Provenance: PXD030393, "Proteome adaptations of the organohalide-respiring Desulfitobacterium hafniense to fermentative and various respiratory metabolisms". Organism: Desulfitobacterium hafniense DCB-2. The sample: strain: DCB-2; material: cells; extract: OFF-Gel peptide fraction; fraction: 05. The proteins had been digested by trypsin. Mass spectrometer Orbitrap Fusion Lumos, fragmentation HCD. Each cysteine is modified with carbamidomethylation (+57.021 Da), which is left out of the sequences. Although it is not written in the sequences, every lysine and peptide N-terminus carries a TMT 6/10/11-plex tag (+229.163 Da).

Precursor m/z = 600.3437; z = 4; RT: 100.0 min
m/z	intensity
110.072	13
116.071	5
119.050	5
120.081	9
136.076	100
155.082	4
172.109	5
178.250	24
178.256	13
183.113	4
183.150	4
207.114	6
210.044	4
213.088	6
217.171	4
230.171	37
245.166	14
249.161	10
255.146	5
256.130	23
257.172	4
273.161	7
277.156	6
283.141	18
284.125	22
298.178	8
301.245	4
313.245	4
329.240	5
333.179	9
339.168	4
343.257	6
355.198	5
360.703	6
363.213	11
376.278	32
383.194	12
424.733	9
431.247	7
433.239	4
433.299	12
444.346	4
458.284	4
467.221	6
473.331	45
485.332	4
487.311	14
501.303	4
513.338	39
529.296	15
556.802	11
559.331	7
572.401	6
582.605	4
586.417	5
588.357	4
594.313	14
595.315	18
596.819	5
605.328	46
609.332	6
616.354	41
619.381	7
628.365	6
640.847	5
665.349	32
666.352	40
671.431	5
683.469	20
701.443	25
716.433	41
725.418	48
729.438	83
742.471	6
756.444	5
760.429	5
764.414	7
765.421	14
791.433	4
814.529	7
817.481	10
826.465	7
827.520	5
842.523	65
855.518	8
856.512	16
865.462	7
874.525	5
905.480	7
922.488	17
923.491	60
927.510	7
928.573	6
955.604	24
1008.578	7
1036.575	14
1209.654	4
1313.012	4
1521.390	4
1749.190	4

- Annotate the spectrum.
  376.278: y1 +K | 513.338: y2 +H | 257.172: y2^2+ | 628.365: y3 +D | 725.418: y4 +P | 363.213: y4^2+ | 826.465: y5 +T | 927.510: y6 +T | 556.802: y8^2+ +GQ | 1209.654: y9 +P | 605.328: y9^2+ | 640.847: y10^2+ +A | 343.257: b1 +L | 458.284: b2 +D | 559.331: b3 +T | 616.354: b4 +G | 729.438: b5 +L | 842.523: b6 +L | 955.604: b7 +L | 596.819: y9-NH3^2+ | 588.357: a4 | 701.443: a5 | 814.529: a6 | 283.141: int. PGQ | 110.072: imm. H | 136.076: imm. Y | 230.171: tag ion

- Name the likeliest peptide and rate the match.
  LDTGLLLYAPGQTTPDHK - 99%

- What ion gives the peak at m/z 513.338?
  m/z: 513.338 | Ion: y2 | Description: the last 2 residues (HK), charge 1+

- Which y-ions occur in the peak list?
  y1, y2, y3, y4, y5, y6, y8, y9 and y10.

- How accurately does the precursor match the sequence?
  From the calculated m/z, 600.3400, an error of +6.1 ppm follows.

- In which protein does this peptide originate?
  Cupin 2 conserved barrel domain protein (Dhaf_1608, B8FPD2), residues 28 to 45.